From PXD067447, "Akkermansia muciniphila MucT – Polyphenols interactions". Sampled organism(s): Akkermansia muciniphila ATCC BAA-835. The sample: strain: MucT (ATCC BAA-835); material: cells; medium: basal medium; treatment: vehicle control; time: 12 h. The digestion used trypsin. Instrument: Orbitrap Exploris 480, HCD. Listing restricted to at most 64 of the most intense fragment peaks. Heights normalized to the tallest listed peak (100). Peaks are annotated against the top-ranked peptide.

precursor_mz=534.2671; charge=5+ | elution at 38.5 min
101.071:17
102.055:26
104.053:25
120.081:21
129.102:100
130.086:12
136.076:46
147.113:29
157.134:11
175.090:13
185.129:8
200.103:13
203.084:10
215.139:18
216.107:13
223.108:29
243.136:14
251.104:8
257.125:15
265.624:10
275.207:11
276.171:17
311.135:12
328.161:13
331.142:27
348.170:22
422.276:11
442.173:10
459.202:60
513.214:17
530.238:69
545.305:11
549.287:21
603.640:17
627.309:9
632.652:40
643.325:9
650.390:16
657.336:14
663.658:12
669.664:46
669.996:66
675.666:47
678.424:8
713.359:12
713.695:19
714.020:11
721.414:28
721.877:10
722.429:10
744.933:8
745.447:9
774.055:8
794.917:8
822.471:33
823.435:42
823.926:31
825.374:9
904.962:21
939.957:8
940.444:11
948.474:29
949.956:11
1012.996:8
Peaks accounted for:
* 147.113 = y1 +K
* 275.207 = y2 +K
* 422.276 = y3 +F
* 650.390 = y5 +DI
* 721.414 = y6 +A
* 822.471 = y7 +T
* 657.336 = y11^2
* 794.917 = y13^2 +FK
* 823.435 = y14^2 +G
* 549.287 = y14^3
* 904.962 = y15^2 +Y
* 603.640 = y15^3
* 948.474 = y16^2 +S
* 632.652 = y16^3
* 1012.996 = y17^2 +E
* 675.666 = y17^3
* 713.359 = y18^3 +L
* 203.084 = b2 +MA
* 331.142 = b3 +Q
* 459.202 = b4 +Q
* 530.238 = b5 +A
* 643.325 = b6 +L
* 129.102 = y1-H2O
* 130.086 = y1-NH3
* 939.957 = y16-NH3^2
* 442.173 = b4-NH3
* 513.214 = b5-NH3
* 175.090 = a2
* 157.134 = AL-CO internal
* 185.129 = AL internal
* 200.103 = AQ internal
* 215.139 = LE-CO internal
* 223.108 = SY-CO internal
* 243.136 = LE internal
* 251.104 = SY internal
* 257.125 = QQ internal
* 276.171 = FK internal
* 328.161 = AQQ internal
* 101.071 = immonium Q
* 102.055 = immonium E
* 104.053 = immonium M
* 120.081 = immonium F
* 136.076 = immonium Y
* 713.695 = y18^3 iso1
Top candidate: MAQQALESYGFKMCEKTADIFKK (99%)
Error: +3.2 ppm | Cleavages seen: 16 of 22 | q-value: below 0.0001 | Protein: Formate acetyltransferase (Amuc_1543, B2ULH7) | Location: 124-146 | Residues the ladder does not order: M1-A2, F11-K12, M13-K16, D19-I20